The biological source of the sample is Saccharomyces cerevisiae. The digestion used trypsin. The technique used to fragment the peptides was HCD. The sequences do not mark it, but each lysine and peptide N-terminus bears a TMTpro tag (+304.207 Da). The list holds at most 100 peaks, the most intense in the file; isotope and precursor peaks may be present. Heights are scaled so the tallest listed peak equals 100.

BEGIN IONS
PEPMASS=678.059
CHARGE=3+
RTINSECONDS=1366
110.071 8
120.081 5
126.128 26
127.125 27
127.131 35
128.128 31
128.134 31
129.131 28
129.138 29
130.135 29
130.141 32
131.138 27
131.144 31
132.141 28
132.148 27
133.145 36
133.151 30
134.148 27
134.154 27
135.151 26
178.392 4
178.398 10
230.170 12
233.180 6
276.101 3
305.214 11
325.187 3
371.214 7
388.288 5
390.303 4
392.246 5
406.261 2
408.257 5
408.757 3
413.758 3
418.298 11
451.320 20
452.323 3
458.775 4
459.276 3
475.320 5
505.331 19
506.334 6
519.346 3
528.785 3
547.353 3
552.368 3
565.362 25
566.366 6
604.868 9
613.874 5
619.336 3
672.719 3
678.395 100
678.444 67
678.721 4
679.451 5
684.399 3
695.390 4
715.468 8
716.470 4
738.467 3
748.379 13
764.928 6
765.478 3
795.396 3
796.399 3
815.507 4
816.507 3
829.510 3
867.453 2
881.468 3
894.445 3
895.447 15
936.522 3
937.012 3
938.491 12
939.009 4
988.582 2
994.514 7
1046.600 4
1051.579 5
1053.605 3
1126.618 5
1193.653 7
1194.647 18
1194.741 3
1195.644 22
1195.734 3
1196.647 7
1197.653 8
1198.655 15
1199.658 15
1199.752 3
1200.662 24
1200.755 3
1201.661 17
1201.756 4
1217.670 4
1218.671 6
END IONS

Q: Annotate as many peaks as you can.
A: [(133.15, "reporter ion"), (127.13, "reporter ion"), (130.14, "reporter ion"), (128.13, "reporter ion"), (128.13, "reporter ion"), (131.14, "reporter ion"), (133.15, "reporter ion"), (130.14, "reporter ion"), (129.14, "reporter ion"), (129.13, "reporter ion"), (132.14, "reporter ion"), (127.13, "reporter ion"), (132.15, "reporter ion"), (134.15, "reporter ion"), (134.15, "reporter ion"), (131.14, "reporter ion"), (126.13, "reporter ion"), (135.15, "reporter ion"), (565.36, "y2"), (451.32, "y1"), (505.33, "b2"), (1199.66, "b9-H2O"), (305.21, "intact tag"), (715.47, "b4"), (110.07, "Imm-H"), (506.33, "b2 13C"), (566.37, "y2 13C"), (392.25, "b1"), (408.26, "y4++"), (815.51, "y4"), (716.47, "b4 13C"), (1217.67, "b9"), (452.32, "y1 13C"), (816.51, "y4 13C"), (408.76, "y4++ 13C"), (547.35, "y2-H2O"), (325.19, "internal-PIN"), (829.51, "b5")]

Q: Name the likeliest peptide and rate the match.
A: SIPINSATEHLNK
Reliability: confident, 99%

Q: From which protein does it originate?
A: Resistance to glucose repression protein 1 (REG1, Q00816), residues 523 to 535.

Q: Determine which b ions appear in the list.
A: b1, b2, b4, b5 and b9.